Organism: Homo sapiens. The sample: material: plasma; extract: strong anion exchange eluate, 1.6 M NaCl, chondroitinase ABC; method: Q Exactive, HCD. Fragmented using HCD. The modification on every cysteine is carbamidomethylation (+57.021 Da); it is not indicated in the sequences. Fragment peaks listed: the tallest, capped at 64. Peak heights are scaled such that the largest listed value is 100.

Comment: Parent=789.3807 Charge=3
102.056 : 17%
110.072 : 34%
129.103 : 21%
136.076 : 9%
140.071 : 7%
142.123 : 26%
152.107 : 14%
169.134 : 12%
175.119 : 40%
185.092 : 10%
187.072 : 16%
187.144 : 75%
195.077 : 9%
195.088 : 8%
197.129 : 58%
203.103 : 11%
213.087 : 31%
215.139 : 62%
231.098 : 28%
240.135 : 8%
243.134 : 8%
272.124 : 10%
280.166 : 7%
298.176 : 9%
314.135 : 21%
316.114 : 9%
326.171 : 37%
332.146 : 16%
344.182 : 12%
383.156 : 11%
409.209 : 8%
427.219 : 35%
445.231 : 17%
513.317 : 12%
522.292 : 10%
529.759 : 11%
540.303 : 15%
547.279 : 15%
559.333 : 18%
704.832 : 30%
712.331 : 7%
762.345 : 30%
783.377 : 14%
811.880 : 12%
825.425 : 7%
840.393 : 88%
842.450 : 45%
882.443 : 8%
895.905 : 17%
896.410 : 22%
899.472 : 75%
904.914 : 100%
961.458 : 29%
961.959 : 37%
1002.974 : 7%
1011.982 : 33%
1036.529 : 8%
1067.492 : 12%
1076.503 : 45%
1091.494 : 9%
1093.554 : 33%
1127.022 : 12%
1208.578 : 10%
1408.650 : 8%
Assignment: LTETIEGVDAEDGHGPGEQQKR - very high, 99%
Mods: none; Formula: C97H156N30O39; Monoisotopic mass: 2365.1146 Da; Share of listed intensity explained: 87%; Cleavages seen: 16 of 21; Order taken from the database: A10-E11, P16-E18, Q19-K21
Fragment annotation:
102.056 : 17% "E immonium"
110.072 : 34% "H immonium"
129.103 : 21% "?"
136.076 : 9% "?"
140.071 : 7% "?"
142.123 : 26% "?"
152.107 : 14% "?"
169.134 : 12% "?"
175.119 : 40% "y1"
185.092 : 10% "?"
187.072 : 16% "EG internal"
187.144 : 75% "a2"
195.077 : 9% "?"
195.088 : 8% "GH internal"
197.129 : 58% "b2-H2O"
203.103 : 11% "TE-CO internal"
213.087 : 31% "TE-H2O internal"
215.139 : 62% "b2"
231.098 : 28% "TE internal"
240.135 : 8% "?"
243.134 : 8% "IE internal"
272.124 : 10% "GVD internal"
280.166 : 7% "y4 2+"
298.176 : 9% "?"
314.135 : 21% "TET-H2O internal"
316.114 : 9% "DAE internal"
326.171 : 37% "b3-H2O"
332.146 : 16% "TET internal"
344.182 : 12% "b3"
383.156 : 11% "?"
409.209 : 8% "?"
427.219 : 35% "b4-H2O"
445.231 : 17% "b4"
513.317 : 12% "?"
522.292 : 10% "?"
529.759 : 11% "?"
540.303 : 15% "b5-H2O"
547.279 : 15% "y10 2+"
559.333 : 18% "y4"
704.832 : 30% "y13 2+"
712.331 : 7% "?"
762.345 : 30% "y14 2+"
783.377 : 14% "precursor-H2O 3+"
811.880 : 12% "y15 2+"
825.425 : 7% "?"
840.393 : 88% "y16 2+"
842.450 : 45% "y7"
882.443 : 8% "y8-NH3"
895.905 : 17% "y17-H2O 2+"
896.410 : 22% "y17-H2O 2+ 13C"
899.472 : 75% "y8"
904.914 : 100% "y17 2+"
961.458 : 29% "y18 2+"
961.959 : 37% "y18 2+ 13C"
1002.974 : 7% "y19-H2O 2+"
1011.982 : 33% "y19 2+"
1036.529 : 8% "y9"
1067.492 : 12% "y20-H2O 2+"
1076.503 : 45% "y20 2+"
1091.494 : 9% "?"
1093.554 : 33% "y10"
1127.022 : 12% "y21 2+"
1208.578 : 10% "y11"
1408.650 : 8% "y13"